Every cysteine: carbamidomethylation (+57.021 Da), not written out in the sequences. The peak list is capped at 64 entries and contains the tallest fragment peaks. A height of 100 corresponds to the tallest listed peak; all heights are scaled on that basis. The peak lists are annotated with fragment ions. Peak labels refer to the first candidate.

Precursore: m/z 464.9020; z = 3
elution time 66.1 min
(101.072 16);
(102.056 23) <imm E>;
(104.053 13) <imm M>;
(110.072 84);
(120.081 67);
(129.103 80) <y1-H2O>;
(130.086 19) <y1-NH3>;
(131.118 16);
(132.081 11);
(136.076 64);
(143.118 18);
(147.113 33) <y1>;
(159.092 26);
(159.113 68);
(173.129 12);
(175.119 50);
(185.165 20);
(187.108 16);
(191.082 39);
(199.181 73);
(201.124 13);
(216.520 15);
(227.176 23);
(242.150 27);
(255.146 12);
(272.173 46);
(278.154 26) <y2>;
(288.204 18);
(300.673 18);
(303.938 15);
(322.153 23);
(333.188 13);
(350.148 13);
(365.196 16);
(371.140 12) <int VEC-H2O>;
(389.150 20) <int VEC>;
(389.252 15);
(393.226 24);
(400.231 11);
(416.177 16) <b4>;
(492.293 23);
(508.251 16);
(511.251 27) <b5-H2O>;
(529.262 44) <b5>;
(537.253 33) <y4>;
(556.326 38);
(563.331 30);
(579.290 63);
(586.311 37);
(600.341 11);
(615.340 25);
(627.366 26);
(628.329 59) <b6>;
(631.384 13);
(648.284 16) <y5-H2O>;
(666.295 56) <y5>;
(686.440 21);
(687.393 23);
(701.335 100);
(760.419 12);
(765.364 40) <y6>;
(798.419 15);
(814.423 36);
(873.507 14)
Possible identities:
#1 DGDKLVVECVMK, confident, 99%
Modified residues: only the fixed ones
Monoisotopic mass: 1391.6789 Da
Intensity explained: 27%
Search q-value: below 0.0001
Order taken from the database: D1-K4, C9-V10

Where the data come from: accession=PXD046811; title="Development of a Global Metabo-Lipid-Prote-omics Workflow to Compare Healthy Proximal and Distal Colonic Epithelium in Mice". Material from Mus musculus was analysed. The enzyme used for digestion was trypsin. Note that the data were acquired on Q Exactive HF-X with HCD fragmentation.